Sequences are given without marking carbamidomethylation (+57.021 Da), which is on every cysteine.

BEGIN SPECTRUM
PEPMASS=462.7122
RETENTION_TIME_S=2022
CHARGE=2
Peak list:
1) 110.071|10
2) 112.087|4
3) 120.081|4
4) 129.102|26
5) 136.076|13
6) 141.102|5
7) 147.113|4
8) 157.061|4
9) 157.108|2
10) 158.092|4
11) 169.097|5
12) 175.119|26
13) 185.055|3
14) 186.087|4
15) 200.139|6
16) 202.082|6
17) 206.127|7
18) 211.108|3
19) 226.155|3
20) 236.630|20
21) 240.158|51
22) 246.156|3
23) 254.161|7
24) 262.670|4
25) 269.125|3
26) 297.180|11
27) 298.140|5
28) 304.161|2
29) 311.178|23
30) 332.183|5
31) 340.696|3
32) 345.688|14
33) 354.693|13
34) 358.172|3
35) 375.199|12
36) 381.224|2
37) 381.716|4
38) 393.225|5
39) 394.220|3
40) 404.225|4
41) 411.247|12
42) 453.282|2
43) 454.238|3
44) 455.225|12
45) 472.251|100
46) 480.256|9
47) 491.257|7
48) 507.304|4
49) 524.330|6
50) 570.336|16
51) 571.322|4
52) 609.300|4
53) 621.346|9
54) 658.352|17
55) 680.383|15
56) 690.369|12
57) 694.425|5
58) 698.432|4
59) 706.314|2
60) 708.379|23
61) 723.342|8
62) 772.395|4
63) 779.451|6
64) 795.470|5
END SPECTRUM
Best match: SNNESFAR
Assignment confidence: probable
Also possible: -
Formula: C37H57N13O15 | Theoretical neutral mass: 923.4097 Da | Precursor error: +0.2 ppm | Bond coverage: 6 of 7 | Measured neutral mass: 923.410 Da
Fragment matches: y1+ 175.119, y2+ 246.156, y3+ 393.225, y4+ 480.256, y5+ 609.300, y6+ 723.342, b2+ 202.082, y1-H2O+ 157.108, y1-NH3+ 158.092, y6-NH3+ 706.314, b2-NH3+ 185.055, immonium R-NH3 112.087, immonium F 120.081

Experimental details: Enzymatic digestion was performed using trypsin. Acquired on Orbitrap Exploris 480 with HCD.